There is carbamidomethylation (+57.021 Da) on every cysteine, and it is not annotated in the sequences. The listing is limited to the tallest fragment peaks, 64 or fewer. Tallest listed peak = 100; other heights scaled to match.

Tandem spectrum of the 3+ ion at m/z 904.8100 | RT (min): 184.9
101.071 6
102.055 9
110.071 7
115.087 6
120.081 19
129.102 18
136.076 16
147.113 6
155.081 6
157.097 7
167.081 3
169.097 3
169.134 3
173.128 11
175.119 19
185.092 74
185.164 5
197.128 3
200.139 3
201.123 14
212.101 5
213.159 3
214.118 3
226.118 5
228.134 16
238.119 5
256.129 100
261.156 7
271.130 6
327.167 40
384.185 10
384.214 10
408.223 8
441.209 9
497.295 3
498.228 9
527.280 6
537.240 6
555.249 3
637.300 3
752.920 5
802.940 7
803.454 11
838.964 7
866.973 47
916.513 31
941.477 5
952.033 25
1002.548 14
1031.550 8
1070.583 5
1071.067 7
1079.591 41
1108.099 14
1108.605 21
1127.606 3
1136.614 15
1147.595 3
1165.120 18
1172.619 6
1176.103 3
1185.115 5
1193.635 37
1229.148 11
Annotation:
  175.119 y1 +R
  802.940 y17^2
  866.973 y19^2 +GA
  916.513 y20^2 +V
  952.033 y21^2 +A
  1002.548 y22^2 +T
  1079.591 y24^2 +PG
  1108.099 y25^2 +G
  1136.614 y26^2 +G
  1165.120 y27^2 +G
  1193.635 y28^2 +G
  1229.148 y29^2 +A
  185.092 b2 +[Acetyl]-AA
  256.129 b3 +A
  327.167 b4 +A
  384.185 b5 +G
  441.209 b6 +G
  498.228 b7 +G
  555.249 b8 +G
  1070.583 y24-H2O^2
  1071.067 y24-NH3^2
  1127.606 y26-H2O^2
  1185.115 y28-NH3^2
  167.081 b2-H2O
  238.119 b3-H2O
  537.240 b8-H2O
  157.097 a2
  228.134 a3
  155.081 int(GP)
  212.101 int(GGP)
  214.118 int(AAA)
  136.076 imm(Y)
  1108.605 y25^2+i
Candidates, best first: {"[Acetyl]-AAAAGGGGPGTAVGATGSGIAAAAAGLAVYRR": "highly likely"}
Monoisotopic mass: 2711.4103 Da | Error: -0.8 ppm | Matched intensity: 75% | Bond coverage: 13 of 31 | Protein: SWI/SNF complex subunit SMARCC1 (SMARCC1, Q92922) | Species: Homo sapiens | Precursor neutral mass: 2711.408 Da

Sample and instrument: organism=Homo sapiens. Sample details: material: peripheral blood mononuclear cells; treatment: inflammatory stimulation; extract: nuclear proteins; method: Q Exactive LC-MS/MS. Enzymatic digestion was performed using trypsin. Precursors were fragmented using HCD.